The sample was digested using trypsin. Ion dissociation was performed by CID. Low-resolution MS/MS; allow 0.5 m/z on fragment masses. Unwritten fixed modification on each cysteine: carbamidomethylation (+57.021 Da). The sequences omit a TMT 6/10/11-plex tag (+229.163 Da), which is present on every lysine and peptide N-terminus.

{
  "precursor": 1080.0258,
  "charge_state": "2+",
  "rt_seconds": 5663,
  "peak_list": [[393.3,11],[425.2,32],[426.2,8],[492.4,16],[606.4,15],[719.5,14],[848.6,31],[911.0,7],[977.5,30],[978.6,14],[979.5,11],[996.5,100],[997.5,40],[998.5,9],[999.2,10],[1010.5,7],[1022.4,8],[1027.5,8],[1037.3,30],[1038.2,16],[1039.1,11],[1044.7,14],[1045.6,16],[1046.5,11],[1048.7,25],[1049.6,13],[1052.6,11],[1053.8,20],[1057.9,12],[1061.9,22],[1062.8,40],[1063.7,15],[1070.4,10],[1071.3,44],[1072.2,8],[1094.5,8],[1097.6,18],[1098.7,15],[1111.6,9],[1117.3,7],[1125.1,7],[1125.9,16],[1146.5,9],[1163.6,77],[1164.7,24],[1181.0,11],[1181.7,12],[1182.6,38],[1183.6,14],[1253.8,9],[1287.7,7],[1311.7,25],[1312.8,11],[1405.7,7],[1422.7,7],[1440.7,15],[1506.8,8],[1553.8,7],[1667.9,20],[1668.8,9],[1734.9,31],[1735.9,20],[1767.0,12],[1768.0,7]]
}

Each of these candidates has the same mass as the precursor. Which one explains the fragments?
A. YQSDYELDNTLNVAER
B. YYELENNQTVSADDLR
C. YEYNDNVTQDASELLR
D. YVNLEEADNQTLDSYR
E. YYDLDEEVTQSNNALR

D, YVNLEEADNQTLDSYR. Matched b and y fragment ions: 2 for A, 2 for B, 2 for C, 20 for D and 2 for E.

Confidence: confident
Fragment assignments: 393.3 = b1, 425.2 = y3, 426.2 = y3+i, 492.4 = b2, 606.4 = b3, 719.5 = b4, 848.6 = b5, 977.5 = b6, 978.6 = b6+i, 996.5 = y8, 997.5 = y8+i, 1048.7 = b7, 1049.6 = b7+i, 1071.3 = precursor-H2O²⁺, 1094.5 = y9-NH3, 1111.6 = y9, 1163.6 = b8, 1164.7 = b8+i, 1182.6 = y10, 1183.6 = y10+i, 1311.7 = y11, 1312.8 = y11+i, 1405.7 = b10, 1422.7 = y12-H2O, 1440.7 = y12, 1506.8 = b11, 1553.8 = y13, 1667.9 = y14, 1668.8 = y14+i, 1734.9 = b13, 1735.9 = b13+i, 1767.0 = y15, 1768.0 = y15+i